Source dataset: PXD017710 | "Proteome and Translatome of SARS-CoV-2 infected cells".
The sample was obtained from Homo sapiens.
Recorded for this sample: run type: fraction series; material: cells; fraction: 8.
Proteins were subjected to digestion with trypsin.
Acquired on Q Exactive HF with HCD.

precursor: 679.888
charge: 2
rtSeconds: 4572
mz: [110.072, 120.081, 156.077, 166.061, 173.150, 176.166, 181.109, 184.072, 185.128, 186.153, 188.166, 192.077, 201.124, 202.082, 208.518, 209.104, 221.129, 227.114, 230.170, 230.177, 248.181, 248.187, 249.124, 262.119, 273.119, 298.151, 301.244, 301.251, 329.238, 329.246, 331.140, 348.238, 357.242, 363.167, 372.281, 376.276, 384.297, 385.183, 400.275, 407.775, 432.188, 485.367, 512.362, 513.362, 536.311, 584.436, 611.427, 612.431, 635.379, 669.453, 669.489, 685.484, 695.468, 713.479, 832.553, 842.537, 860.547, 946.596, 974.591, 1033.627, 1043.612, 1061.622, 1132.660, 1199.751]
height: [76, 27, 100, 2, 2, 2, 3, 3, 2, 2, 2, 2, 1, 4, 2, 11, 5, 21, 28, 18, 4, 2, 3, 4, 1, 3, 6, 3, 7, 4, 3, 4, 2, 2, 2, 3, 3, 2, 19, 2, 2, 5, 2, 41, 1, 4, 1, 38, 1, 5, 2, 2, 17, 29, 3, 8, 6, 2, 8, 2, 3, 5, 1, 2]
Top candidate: [TMT6plex]-VALVTFNSAAH
Reliability: 0.99
Alternative assignments: nothing close
Modified residues: a TMT 6/10/11-plex tag on the N-terminus; Intensity explained: 86%; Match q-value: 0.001; Organism: Homo sapiens; Neutral mass: 1357.761 Da; Specificity: one end was not made by the enzyme
Fragment ions: imm H at 110.072, imm F at 120.081, y1 at 156.077, internal NS-H2O at 184.072, internal AL at 185.128, internal VT at 201.124, internal NS at 202.082, y2-H2O at 209.104, internal TF-CO at 221.129, y2 at 227.114, whole tag at 230.170, internal TF at 249.124, internal FN at 262.119, internal NSA at 273.119, y3 at 298.151, a1 at 301.244, b1 at 329.238, internal TFN at 363.167, a2 at 372.281, y4 at 385.183, b2 at 400.275, a3 at 485.367, b3 at 513.362, a4 at 584.436, b4 at 612.431, a5 at 685.484, b5-H2O at 695.468, b5 at 713.479, a6 at 832.553, b6-H2O at 842.537, b6 at 860.547, a7 at 946.596, b7 at 974.591, a8 at 1033.627, b8-H2O at 1043.612, b8 at 1061.622, b9 at 1132.660